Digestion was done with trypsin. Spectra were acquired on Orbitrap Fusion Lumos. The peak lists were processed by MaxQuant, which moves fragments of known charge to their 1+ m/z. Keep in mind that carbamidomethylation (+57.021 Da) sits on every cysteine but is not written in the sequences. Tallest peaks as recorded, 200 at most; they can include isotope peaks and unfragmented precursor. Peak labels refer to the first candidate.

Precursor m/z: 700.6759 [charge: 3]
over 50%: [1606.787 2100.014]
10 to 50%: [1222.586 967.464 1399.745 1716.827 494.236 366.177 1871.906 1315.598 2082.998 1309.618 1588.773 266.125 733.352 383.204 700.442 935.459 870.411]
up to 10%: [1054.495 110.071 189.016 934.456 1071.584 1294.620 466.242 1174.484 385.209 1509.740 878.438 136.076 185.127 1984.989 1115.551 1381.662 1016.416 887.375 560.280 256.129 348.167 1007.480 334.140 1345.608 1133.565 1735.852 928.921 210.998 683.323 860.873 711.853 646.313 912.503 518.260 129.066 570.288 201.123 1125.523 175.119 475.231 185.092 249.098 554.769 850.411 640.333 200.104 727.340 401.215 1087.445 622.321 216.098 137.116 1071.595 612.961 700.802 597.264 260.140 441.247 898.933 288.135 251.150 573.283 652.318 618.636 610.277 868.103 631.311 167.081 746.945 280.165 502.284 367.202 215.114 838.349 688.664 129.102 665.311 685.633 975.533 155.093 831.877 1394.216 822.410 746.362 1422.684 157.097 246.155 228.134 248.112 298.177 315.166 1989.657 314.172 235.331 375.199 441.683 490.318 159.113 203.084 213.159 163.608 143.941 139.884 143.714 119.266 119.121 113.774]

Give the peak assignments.
mz,ion
110.071,imm H
157.097,int(PS-CO)
167.081,int(PS-H2O)
185.092,int(PS)
185.127,y1+
201.123,a2+
216.098,int(SQ)
251.150,int(LH)
256.129,int(SPA)
266.125,int(HQ)
280.165,int(PSL-H2O)
298.177,int(PSL)
314.172,y2+
334.140,int(GFE)
348.167,b3-H2O+
366.177,b3+
385.209,int(PSLS)
466.242,a4+
475.231,y8-H2O++
494.236,b4+
518.260,y4+
573.283,b5-H2O+
646.313,y5+
711.853,y13++
733.352,y6+
746.362,y14-H2O++
870.411,y7+
878.438,b8+
967.464,y8+
1054.495,y9+
1115.551,b11-H2O+
1125.523,y10+
1133.565,b11+
1222.586,y11+
1309.618,y12+
1509.740,y14+
1588.773,y15-H2O+
1606.787,y15+
1716.827,y16-H2O+
1871.906,y17+
1984.989,y18+
2100.014,p+

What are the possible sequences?
DLHQPSLSPASPHSQGFER(+10.01) (0.99)